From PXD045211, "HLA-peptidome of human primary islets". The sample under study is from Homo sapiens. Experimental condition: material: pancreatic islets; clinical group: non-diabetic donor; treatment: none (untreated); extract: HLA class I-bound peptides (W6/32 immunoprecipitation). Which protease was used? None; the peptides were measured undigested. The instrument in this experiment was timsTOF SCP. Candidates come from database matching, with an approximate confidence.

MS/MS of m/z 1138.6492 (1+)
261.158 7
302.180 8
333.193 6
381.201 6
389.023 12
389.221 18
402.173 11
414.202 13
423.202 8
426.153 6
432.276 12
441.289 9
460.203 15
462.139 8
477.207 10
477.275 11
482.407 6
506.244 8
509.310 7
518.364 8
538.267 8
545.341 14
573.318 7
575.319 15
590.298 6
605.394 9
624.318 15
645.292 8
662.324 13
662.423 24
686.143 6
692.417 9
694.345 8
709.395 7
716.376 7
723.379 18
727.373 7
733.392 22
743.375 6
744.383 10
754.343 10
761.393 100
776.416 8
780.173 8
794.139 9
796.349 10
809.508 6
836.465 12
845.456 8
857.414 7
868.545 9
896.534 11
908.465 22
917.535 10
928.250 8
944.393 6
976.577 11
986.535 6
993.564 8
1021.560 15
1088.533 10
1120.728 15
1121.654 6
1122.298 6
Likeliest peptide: GQGSFGKVFLV (prob. 99%)
Chemical formula: C54H83N13O14
Monoisotopic mass: 1137.6182 Da
Error: +20.8 ppm
Explained intensity: 37%
Bonds covered: 8 of 10
Precursor neutral mass: 1137.642 Da
Peaks accounted for:
605.394 → y5
662.423 → y6 +G
809.508 → y7 +F
896.534 → y8 +S
477.207 → b5
662.324 → b7 +GK
761.393 → b8 +V
908.465 → b9 +F
1021.560 → b10 +L
645.292 → b7-NH3
743.375 → b8-H2O
744.383 → b8-NH3
733.392 → a8
993.564 → a10
333.193 → internal-FGK